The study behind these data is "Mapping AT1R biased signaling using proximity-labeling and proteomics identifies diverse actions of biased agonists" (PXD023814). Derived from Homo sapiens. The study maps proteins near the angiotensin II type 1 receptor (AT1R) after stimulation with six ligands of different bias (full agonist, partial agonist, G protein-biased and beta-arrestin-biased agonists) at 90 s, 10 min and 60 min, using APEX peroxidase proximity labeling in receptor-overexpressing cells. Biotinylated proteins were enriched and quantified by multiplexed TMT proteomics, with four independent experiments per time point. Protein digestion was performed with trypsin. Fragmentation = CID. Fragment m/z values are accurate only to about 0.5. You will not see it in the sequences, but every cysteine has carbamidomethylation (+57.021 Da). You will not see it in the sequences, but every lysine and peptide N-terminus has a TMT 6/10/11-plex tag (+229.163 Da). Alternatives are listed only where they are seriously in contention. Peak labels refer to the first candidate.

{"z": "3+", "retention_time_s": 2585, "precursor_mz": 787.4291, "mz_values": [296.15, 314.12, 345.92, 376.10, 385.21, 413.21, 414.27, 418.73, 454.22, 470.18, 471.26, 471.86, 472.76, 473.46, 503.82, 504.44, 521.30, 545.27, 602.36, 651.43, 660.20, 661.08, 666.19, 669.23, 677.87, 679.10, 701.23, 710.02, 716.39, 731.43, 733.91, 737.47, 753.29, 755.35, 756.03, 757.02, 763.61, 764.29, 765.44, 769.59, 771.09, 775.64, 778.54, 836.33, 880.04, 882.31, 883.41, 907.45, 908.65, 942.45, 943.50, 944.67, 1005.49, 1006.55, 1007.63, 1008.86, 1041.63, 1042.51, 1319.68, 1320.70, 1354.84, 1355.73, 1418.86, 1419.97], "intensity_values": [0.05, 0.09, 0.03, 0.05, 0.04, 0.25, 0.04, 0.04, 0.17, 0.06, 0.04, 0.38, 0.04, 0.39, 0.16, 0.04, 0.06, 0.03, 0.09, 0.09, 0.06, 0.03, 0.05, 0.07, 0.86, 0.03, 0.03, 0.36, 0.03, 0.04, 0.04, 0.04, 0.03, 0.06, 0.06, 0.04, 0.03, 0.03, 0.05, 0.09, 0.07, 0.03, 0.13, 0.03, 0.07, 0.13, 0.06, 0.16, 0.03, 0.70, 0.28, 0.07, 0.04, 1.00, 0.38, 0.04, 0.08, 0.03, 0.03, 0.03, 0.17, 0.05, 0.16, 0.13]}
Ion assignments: 1006.55 b(7), 677.87 y(10)++, 942.45 y(6), 473.46 y(2), 471.86 y(6)++, 1007.63 b(7) 13C, 710.02 b(11)++, 943.50 y(6) 13C, 454.22 b(6)++, 1354.84 y(10), 1418.86 b(11), 503.82 b(7)++, 907.45 b(6), 1419.97 b(11) 13C, 602.36 y(3), 651.43 b(10)-H2O++, 1041.63 y(7), 880.04 b(14)++, 521.30 y(7)++, 1355.73 y(10) 13C, 731.43 y(4), 836.33 b(5), 1042.51 y(7) 13C, 545.27 b(3), 1320.70 b(10) 13C, 1319.68 b(10)
Matches:
1. TITYQAVPSEVPNEEPK | firm
PTMs: only the fixed ones; Molecular formula: C100[13C]8H172N22[15N]2O34; Monoisotopic mass: 2359.2677 Da; Share of listed intensity explained: 74%; Cleavages seen: 9 of 16; Source protein: Eukaryotic translation initiation factor 2A (EIF2A, Q9BY44); Residues: 425-441; Protein's organism: Homo sapiens; Order not fixed by the main ion series: T1-T3, Y4-Q5, P8-E10, P12-N13, P16-K17